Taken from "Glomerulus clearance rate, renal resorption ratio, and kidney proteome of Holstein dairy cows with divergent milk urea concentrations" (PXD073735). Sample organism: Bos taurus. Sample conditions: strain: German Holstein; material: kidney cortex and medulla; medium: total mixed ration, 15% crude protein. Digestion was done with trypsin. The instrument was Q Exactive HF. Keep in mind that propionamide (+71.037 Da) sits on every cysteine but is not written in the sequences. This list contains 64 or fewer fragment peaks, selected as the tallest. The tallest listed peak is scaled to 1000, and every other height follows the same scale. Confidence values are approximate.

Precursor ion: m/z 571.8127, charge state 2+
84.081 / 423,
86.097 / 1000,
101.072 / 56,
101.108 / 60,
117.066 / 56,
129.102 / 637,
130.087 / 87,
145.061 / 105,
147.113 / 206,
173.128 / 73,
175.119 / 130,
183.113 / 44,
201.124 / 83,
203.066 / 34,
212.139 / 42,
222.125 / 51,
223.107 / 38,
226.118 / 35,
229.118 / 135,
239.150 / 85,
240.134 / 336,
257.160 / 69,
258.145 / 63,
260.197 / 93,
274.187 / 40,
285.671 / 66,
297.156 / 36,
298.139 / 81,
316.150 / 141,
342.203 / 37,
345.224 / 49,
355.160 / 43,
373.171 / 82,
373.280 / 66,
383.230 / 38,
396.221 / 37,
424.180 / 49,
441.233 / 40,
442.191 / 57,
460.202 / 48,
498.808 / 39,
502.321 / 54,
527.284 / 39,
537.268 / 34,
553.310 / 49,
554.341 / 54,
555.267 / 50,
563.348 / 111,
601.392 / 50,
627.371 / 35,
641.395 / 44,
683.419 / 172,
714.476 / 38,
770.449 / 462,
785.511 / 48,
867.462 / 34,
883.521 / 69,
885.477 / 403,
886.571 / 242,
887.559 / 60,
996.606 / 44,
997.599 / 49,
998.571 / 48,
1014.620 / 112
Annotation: 175.119 y1 +R, 274.187 y2 +V, 345.224 y3 +A, 285.671 y5++ +PQ, 683.419 y6 +L, 770.449 y7 +S, 885.477 y8 +D, 998.571 y9 +L, 145.061 b2 +GS, 258.145 b3 +L, 373.171 b4 +D, 460.202 b5 +S, 257.160 y2-NH3, 553.310 y5-NH3, 867.462 y8-H2O, 240.134 b3-H2O, 355.160 b4-H2O, 442.191 b5-H2O, 117.066 a2, 173.128 int SL-CO, 183.113 int SL-H2O, 201.124 int SL, 203.066 int DS, 226.118 int PQ, 229.118 int LD, 297.156 int PQA, 298.139 int SLD-H2O, 316.150 int SLD, 396.221 int PQAV, 86.097 imm(L/I), 101.072 imm(Q)
Best candidate: GSLDSLPQAVR (confidence 0.99)
PTMs: none
Elemental formula: C48H83N15O17
Calculated mass: 1141.6091 Da
Precursor mass error: +1.5 ppm
Share of listed intensity explained: 57%
Backbone bonds with an ion: 8 of 10
Protein match: Phosphoenolpyruvate carboxykinase, cytosolic [GTP] (PCK1, Q8HYZ4)
Protein positions: 18-28
Taxon: Bos taurus
Stretches of unproven order: G1-S2, P7-Q8